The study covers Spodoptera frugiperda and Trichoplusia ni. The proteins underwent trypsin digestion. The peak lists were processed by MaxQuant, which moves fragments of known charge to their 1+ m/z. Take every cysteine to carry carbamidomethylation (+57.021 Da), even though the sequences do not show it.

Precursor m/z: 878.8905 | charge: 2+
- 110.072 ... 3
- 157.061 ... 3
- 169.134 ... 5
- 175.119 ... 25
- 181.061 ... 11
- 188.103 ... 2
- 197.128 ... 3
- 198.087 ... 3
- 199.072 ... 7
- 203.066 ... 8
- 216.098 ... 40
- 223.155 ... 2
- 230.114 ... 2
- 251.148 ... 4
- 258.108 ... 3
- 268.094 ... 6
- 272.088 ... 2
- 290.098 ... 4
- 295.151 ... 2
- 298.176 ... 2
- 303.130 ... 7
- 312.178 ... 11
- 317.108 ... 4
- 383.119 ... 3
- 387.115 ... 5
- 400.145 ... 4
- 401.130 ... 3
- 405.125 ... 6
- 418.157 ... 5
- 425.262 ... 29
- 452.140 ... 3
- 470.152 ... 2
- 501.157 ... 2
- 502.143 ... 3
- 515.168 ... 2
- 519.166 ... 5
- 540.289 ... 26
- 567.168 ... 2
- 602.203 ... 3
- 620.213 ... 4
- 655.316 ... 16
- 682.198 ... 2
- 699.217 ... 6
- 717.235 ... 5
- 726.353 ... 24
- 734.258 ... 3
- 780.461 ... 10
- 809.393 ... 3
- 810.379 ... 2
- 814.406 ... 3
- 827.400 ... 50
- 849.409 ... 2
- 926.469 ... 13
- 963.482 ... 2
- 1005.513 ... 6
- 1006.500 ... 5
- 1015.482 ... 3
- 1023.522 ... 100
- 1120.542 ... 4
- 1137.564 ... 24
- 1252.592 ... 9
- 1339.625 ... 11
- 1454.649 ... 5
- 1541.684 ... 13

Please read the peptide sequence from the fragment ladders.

The 2+ precursor at m/z 878.8905 corresponds to a neutral mass of 1755.766 Da.

The y series goes from the C-terminus, and its starting value is water plus a proton (19.018):
y1 175.119: +156.101 = R
y2 312.178: +137.059 = H
y3 425.262: +113.084 = L/I
y4 540.289: +115.027 = D
y5 655.316: +115.027 = D
y6 726.353: +71.037 = A
y7 827.400: +101.047 = T
y8 926.469: +99.069 = V
y9 1023.522: +97.053 = P
y10 1137.564: +114.042 = N
y11 1252.592: +115.028 = D
y12 1339.625: +87.033 = S
y13 1454.649: +115.024 = D
y14 1541.684: +87.035 = S
Spacing between the final y ion and MH+: 215.09 = perhaps N + T, or Q + S (order unknown)

b series, read from the N-terminus, beginning at a proton (1.007):
b2 216.098: +215.091 = perhaps N + T, or Q + S (order unknown)
b3 303.130: +87.032 = S
b4 418.157: +115.027 = D
b6 620.213: +202.056 = perhaps D + S (order unknown)
b7 734.258: +114.045 = N

Together the steps give (215.091 Da)SDSDNPVTADDLHR, with each open stretch written as its mass. Read L as L or I.

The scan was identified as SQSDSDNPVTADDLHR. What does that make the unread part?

The gap of 215.091 is SQ, calculated 215.091.
Total: 1755.766 Da calculated, 1755.766 Da from the precursor.

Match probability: 99%
Assigned peaks: 175.119 y1 | 312.178 y2 | 425.262 y3 | 540.289 y4 | 655.316 y5 | 726.353 y6 | 827.400 y7 | 926.469 y8 | 1023.522 y9 | 1137.564 y10 | 1252.592 y11 | 1339.625 y12 | 1454.649 y13 | 1541.684 y14 | 216.098 b2 | 303.130 b3 | 418.157 b4 | 620.213 b6 | 734.258 b7 | 295.151 y2-NH3 | 809.393 y7-H2O | 810.379 y7-NH3 | 1005.513 y9-H2O | 1006.500 y9-NH3 | 1120.542 y10-NH3 | 198.087 b2-H2O | 199.072 b2-NH3 | 400.145 b4-H2O | 401.130 b4-NH3 | 602.203 b6-H2O | 717.235 b7-NH3 | 188.103 a2 | 169.134 internal PV-CO | 197.128 internal PV | 203.066 internal SD | 223.155 internal LH-CO | 251.148 internal LH | 272.088 internal SDS-H2O | 290.098 internal SDS | 298.176 internal PVT | 317.108 internal SDN | 405.125 internal SDSD | 110.072 immonium H